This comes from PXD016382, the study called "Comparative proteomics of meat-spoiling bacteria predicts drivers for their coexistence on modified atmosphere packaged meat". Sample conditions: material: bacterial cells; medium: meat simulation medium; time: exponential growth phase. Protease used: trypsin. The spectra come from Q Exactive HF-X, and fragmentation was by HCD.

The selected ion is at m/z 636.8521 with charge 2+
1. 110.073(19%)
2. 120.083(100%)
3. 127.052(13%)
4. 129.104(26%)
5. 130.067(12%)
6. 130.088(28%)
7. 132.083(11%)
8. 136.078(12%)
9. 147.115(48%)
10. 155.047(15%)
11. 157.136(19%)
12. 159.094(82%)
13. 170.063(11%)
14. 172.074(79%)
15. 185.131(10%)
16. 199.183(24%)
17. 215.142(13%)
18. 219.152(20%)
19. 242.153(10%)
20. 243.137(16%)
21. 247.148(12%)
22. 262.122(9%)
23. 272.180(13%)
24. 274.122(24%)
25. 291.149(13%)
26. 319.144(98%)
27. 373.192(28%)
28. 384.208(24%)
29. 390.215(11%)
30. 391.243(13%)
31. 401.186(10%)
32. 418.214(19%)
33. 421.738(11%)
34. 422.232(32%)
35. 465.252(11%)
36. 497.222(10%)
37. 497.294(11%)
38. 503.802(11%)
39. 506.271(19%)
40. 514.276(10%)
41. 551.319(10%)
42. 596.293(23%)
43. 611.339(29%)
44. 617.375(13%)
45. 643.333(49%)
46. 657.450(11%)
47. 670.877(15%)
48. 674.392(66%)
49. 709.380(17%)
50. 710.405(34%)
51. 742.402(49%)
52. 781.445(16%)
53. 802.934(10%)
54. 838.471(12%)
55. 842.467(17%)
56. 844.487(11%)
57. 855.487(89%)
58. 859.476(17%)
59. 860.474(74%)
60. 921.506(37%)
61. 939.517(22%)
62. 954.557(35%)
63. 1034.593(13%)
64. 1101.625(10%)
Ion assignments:
imm H	110.073
imm F	120.083
y1-H2O	129.104
y1-NH3	130.088
y1	147.115
b2-NH3	155.047
b2	172.074
internal-FV-CO	219.152
internal-FV	247.148
internal-NF	262.122
a3	291.149
b3	319.144
y3	391.243
b4-NH3	401.186
b4	418.214
internal-LVHD	465.252
internal-HDMI	497.222
y4	506.271
b5-NH3	514.276
y9++	551.319
y5	643.333
y6	742.402
y7	855.487
y8	954.557
y9	1101.625
Top hit: GNFVLVHDMIK
Posterior probability: 0.99
Error: +15.7 ppm; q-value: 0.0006; Source protein: Cysteine--tRNA ligase (cysS, A0A2R7ZQV7); Species: Carnobacterium divergens; Precursor neutral mass: 1271.690 Da